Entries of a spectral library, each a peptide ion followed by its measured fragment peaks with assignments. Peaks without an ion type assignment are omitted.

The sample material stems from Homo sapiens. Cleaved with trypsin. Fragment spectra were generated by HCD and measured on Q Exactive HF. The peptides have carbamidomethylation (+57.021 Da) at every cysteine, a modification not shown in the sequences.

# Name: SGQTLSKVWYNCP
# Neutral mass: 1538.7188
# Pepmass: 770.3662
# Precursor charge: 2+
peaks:
116.070 (100)(y1)  133.043 (79)(Imm-C(cam))  136.075 (50)(Imm-Y)  145.061 (33)(b2)  159.091 (23)(Imm-W)
186.087 (23)(int GQ)  258.091 (26)(y2-H2O)  273.118 (43)(b3)  275.081 (54)(int NC)  276.102 (74)(y2)
278.113 (24)(int YN)  356.157 (32)(b4-H2O)  374.168 (31)(b4)  438.143 (17)(int YNC)  469.237 (24)(b5-H2O)
487.251 (20)(b5)  783.434 (32)(b8-H2O)  801.452 (49)(b8)  987.530 (34)(b9)  1053.486 (17)(y8)
1054.497 (23)(y8 M+1)  1150.579 (19)(b10)  1264.634 (18)(b11)
END
Match confidence: 99%

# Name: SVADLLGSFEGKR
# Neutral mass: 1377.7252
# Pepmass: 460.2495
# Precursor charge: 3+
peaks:
159.112 (100)(a2)  175.118 (12)(y1)  187.070 (5)(int AD)  187.106 (23)(b2)  201.123 (9)(int DL-CO)
229.119 (4)(int DL)  300.155 (23)(int ADL)  360.233 (6)(y3)  390.703 (7)(y7 2+)  447.245 (9)(y8 2+)
489.278 (5)(y4)  596.819 (5)(y11 2+)  636.343 (7)(y5)  723.376 (9)(y6)  780.398 (64)(y7)
893.491 (22)(y8)
END
Match confidence: 99%

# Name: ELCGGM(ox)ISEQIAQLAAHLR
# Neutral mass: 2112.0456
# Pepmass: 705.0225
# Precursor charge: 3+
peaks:
133.043 (96)(Imm-C(cam))  175.119 (29)(y1)  215.139 (100)(a2)  496.299 (42)(y4)  567.337 (77)(y5)
680.420 (73)(y6)  808.477 (66)(y7)  879.515 (97)(y8)  992.608 (45)(y9)  1120.654 (27)(y10)
1336.733 (44)(y12)
END
Match confidence: 99%